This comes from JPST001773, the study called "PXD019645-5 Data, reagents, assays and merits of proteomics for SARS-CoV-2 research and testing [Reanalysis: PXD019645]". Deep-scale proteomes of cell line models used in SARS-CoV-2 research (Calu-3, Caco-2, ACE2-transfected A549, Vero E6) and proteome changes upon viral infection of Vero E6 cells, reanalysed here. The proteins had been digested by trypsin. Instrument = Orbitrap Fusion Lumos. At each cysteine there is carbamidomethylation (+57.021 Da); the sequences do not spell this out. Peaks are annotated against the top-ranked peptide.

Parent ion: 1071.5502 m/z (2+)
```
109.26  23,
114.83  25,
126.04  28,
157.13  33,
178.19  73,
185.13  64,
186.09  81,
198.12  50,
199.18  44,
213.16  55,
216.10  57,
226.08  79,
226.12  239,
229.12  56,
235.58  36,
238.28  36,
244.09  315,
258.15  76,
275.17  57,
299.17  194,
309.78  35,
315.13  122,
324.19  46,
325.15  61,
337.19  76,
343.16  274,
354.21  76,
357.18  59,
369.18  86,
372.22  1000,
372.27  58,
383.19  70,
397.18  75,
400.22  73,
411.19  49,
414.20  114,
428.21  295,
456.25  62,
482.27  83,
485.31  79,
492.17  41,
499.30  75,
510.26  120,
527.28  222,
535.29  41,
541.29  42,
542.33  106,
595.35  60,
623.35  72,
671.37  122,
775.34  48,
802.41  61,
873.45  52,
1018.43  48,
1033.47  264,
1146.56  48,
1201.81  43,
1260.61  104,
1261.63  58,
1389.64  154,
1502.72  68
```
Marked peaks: 275.17 is y2 +QK, 372.22 is y3 +P, 485.31 is y4 +L, 542.33 is y5 +G, 671.37 is y6 +E, 802.41 is y7 +M, 873.45 is y8 +A, 1033.47 is y9 +C, 1146.56 is y10 +I, 1260.61 is y11 +N, 1389.64 is y12 +E, 1502.72 is y13 +L, 185.13 is b2 +LA, 299.17 is b3 +N, 428.21 is b4 +E, 527.28 is b5 +V, 258.15 is y2-NH3, 354.21 is y3-H2O, 411.19 is b4-NH3, 510.26 is b5-NH3, 623.35 is b6-NH3, 157.13 is a2, 400.22 is a4, 186.09 is int. AN, 198.12 is int. PQ-CO, 213.16 is int. VL, 216.10 is int. NE-CO, 226.08 is int. NE-H2O, 226.12 is int. PQ, 229.12 is int. EV, 244.09 is int. NE, 315.13 is int. ANE, 325.15 is int. NEV-H2O, 343.16 is int. NEV, 357.18 is int. LEN, 414.20 is int. ANEV, 456.25 is int. NEVL
Peptide candidates: {"LANEVLLENICAMEGLPQK": 0.99}
Elemental formula: C92H156N24O30S2 | Calculated monoisotopic mass: 2141.0861 Da | Error: -0.1 ppm | Bond coverage: 16 of 18 | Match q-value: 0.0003 | Observed mass: 2141.086 Da